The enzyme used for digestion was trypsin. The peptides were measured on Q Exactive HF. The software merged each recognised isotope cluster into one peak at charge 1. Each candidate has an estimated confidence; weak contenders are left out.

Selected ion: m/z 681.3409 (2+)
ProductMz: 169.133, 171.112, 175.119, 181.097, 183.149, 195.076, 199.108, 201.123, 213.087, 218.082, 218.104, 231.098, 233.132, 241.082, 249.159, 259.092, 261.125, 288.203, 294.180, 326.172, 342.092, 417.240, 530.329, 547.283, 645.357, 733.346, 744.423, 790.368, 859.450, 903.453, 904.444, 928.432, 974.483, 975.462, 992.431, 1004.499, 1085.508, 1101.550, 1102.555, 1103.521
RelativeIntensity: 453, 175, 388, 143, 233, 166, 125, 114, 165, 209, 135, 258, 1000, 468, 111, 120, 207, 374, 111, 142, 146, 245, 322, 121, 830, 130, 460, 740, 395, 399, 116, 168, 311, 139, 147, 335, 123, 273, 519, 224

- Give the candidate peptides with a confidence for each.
  M[Oxidation]LPTLGGEEGVSR
Conf.: confident

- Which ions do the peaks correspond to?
  y1 at 175.119, a2 at 233.132, b2 at 261.125, b3-CH4SO at 294.180, y5 at 547.283, y7 at 733.346, y8 at 790.368, y9 at 903.453, y10 at 1004.499, y11 at 1101.550

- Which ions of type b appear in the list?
  b2.

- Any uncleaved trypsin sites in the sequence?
  No, none.

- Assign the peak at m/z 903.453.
  m/z 903.453 is y9: the last 9 residues (LGGEEGVSR), charge 1+.

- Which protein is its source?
  General transcription factor 3C polypeptide 5 (GTF3C5, Q9Y5Q8), residues 39 to 51.